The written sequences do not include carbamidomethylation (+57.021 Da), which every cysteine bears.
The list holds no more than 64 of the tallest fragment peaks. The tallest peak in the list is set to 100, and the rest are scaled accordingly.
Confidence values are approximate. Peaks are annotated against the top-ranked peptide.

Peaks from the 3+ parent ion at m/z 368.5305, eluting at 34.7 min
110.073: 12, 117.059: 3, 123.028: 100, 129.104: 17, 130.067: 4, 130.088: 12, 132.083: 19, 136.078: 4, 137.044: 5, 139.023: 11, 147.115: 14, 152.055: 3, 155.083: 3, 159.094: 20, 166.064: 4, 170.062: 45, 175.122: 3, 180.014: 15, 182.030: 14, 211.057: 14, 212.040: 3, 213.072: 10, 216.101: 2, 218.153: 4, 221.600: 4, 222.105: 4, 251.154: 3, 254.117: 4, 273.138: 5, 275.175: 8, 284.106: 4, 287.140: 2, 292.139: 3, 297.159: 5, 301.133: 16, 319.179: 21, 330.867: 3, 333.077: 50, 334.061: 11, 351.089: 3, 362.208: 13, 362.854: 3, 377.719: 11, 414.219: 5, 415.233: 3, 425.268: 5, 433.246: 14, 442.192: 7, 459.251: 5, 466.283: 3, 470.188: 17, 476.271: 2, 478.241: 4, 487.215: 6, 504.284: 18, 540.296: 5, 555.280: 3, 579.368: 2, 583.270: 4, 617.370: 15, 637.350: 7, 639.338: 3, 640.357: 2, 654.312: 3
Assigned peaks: y1 +K (147.115), y2 +A (218.153), y3 +G (275.175), y4 +S (362.208), y5 +A (433.246), y6 +A (504.284), y7 +L (617.370), y8^2 +H (377.719), y9^2 +Y (459.251), b3 +WYH (487.215), y1-H2O (129.104), y1-NH3 (130.088), y5-H2O (415.233), precursor-NH3^3 (362.854), ASG internal (216.101), AASG internal (287.140), YHL internal (414.219), imm. H (110.073), imm. Y (136.078), imm. W (159.094)
Sequences that fit: {"WYHLAASGAK": "99%"}
Mods: none; Error: +12.4 ppm; Intensity explained: 29%; Backbone bonds with an ion: 9 of 9; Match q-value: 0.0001; Residues whose order the peaks leave open: none

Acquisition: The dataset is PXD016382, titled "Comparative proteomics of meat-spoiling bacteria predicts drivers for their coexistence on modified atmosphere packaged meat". Recorded for this sample: material: bacterial cells; medium: meat simulation medium; time: exponential growth phase. Enzyme: trypsin. Precursors were fragmented using HCD; instrument: Q Exactive HF-X.